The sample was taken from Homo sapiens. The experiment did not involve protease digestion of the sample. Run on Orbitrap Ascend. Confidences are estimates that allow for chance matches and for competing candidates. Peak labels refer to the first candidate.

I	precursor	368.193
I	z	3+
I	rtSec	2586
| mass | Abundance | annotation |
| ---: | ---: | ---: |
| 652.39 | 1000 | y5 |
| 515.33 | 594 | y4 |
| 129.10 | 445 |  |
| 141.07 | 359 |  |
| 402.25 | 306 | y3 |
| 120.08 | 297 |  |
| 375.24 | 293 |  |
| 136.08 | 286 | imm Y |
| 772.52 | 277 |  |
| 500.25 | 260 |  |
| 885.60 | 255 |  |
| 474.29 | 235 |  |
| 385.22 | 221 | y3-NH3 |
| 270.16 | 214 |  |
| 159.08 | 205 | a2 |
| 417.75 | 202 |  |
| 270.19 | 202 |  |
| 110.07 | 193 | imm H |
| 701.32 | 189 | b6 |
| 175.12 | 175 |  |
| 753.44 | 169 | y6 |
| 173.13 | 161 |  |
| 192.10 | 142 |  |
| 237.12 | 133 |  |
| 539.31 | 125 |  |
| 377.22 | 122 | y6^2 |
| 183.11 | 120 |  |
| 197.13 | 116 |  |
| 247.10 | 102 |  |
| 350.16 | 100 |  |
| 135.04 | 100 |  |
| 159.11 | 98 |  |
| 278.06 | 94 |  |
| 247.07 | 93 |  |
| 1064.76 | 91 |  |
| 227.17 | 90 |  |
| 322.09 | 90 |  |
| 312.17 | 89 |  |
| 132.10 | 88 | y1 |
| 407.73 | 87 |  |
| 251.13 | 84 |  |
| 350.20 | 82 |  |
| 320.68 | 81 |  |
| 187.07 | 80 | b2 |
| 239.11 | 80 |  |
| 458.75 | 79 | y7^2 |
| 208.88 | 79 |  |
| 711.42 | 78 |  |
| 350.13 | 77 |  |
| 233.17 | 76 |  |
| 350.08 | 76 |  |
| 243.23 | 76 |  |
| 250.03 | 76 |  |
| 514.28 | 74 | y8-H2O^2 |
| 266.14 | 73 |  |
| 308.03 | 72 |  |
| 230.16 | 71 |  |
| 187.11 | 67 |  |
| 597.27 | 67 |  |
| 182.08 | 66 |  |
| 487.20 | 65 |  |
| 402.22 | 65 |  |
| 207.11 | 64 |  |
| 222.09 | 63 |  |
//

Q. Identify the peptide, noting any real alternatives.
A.
1. GEYTHIRNI 0.99